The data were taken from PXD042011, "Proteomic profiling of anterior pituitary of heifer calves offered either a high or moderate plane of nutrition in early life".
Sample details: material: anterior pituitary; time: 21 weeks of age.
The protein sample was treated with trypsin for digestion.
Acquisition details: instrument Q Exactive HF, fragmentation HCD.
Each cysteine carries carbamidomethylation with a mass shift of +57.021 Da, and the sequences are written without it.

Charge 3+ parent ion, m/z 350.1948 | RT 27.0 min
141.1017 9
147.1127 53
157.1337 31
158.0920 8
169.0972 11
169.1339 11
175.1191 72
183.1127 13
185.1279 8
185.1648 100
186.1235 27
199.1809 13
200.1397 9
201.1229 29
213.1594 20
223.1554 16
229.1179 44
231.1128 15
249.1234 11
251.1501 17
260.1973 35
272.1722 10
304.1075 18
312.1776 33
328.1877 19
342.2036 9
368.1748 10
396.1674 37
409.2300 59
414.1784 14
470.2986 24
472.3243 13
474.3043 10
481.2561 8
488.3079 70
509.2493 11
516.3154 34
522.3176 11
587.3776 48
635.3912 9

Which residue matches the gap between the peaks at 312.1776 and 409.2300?
The distance between the peaks is 97.0524, which fits the residue mass of proline (P), 97.0528.

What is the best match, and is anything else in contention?
EFHILPHR
Certainty: confident

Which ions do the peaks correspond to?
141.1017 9 n/a
147.1127 53 n/a
157.1337 31 n/a
158.0920 8 y1-NH3
169.0972 11 n/a
169.1339 11 n/a
175.1191 72 y1
183.1127 13 n/a
185.1279 8 n/a
185.1648 100 n/a
186.1235 27 n/a
199.1809 13 n/a
200.1397 9 n/a
201.1229 29 n/a
213.1594 20 n/a
223.1554 16 n/a
229.1179 44 n/a
231.1128 15 n/a
249.1234 11 a2
251.1501 17 n/a
260.1973 35 n/a
272.1722 10 n/a
304.1075 18 n/a
312.1776 33 y2
328.1877 19 n/a
342.2036 9 n/a
368.1748 10 n/a
396.1674 37 b3-H2O
409.2300 59 y3
414.1784 14 b3
470.2986 24 n/a
472.3243 13 n/a
474.3043 10 n/a
481.2561 8 n/a
488.3079 70 n/a
509.2493 11 b4-H2O
516.3154 34 n/a
522.3176 11 y4
587.3776 48 n/a
635.3912 9 y5

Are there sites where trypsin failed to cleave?
Zero.